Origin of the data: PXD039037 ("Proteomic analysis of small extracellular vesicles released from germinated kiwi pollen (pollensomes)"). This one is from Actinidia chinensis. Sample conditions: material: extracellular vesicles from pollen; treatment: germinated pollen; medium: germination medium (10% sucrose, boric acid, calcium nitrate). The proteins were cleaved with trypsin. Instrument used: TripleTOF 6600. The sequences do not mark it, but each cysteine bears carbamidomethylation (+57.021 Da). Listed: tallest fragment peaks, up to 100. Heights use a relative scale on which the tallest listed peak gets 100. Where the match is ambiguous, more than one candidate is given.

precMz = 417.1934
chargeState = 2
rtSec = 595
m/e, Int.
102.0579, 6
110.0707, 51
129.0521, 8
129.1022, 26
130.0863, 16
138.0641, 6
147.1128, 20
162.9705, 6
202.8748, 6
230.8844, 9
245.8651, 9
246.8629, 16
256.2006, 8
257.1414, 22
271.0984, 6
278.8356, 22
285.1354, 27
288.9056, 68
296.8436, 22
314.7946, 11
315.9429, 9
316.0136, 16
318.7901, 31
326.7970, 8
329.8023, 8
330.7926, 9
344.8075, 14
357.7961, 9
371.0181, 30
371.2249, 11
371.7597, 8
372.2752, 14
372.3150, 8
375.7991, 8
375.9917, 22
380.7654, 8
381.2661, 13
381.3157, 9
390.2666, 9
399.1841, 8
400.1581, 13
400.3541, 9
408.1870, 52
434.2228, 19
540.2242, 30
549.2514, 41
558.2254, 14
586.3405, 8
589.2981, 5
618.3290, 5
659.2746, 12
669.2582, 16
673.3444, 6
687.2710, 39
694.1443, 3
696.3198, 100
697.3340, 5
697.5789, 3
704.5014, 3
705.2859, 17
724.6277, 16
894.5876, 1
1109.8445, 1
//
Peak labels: y1 +K 147.1128, y4 +GTE 434.2228, y5 +D 549.2514, y6 +F 696.3198, b2 +HF 285.1354, b3 +D 400.1581, b5 +GT 558.2254, b6 +E 687.2710, y1-H2O 129.1022, y1-NH3 130.0863, b5-H2O 540.2242, b6-H2O 669.2582, a2 257.1414, a6 659.2746, prec-H2O++ 408.1870, immonium H 110.0707
Top hit: HFDGTEK (very high, 99%)
Elemental formula: C36H52N10O13
Precursor mass error: +0.9 ppm
Intensity explained: 48%
Cleavages seen: 5 of 6
Source protein: UDP-glucose 4,6-dehydratase (CEY00_Acc19226, A0A2R6QCQ9)
Protein positions: 349-355
Stretches of unproven order: G4-T5